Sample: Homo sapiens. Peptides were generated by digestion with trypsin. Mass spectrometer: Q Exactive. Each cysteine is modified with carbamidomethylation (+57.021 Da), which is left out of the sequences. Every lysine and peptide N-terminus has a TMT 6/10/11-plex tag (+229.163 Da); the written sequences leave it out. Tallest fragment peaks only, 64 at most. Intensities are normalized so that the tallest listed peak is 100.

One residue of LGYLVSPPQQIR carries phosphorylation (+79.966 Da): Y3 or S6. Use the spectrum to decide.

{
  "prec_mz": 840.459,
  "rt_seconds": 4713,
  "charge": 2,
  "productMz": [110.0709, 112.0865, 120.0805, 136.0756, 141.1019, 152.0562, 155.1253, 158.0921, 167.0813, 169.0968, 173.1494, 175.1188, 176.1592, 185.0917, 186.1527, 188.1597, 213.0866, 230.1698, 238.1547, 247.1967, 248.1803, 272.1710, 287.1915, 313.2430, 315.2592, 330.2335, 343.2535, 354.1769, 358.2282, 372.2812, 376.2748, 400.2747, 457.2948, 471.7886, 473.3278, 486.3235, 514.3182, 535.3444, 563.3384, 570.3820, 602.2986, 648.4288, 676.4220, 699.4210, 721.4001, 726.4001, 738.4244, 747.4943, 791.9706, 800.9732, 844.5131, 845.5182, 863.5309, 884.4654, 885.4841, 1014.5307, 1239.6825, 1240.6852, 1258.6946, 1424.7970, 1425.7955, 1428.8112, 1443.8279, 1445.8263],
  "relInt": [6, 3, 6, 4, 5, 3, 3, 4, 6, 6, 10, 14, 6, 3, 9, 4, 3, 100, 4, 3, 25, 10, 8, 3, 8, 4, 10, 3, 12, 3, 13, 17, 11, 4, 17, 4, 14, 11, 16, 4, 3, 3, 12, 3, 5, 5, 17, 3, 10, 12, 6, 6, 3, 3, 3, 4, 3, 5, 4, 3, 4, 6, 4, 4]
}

Supporting ion data: b3 at 563.3384 and b4 at 676.4220. Fit: S6, not Y3. site: S6 | peptide: LGYLVS[Phospho]PPQQIR.

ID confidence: confident, 99%
Annotation: immonium R-17 (112.0865), immonium Y (136.0756), y1-17 (158.0921), y1 (175.1188), intact tag (230.1698), a1 (315.2592), b1 (343.2535), internal PQQ (354.1769), a2 (372.2812), b2 (400.2747), a3 (535.3444), b3 (563.3384), a4 (648.4288), b4 (676.4220), y6-17 (721.4001), y6 (738.4244), b6-98 (844.5131), y11-98 (1239.6825)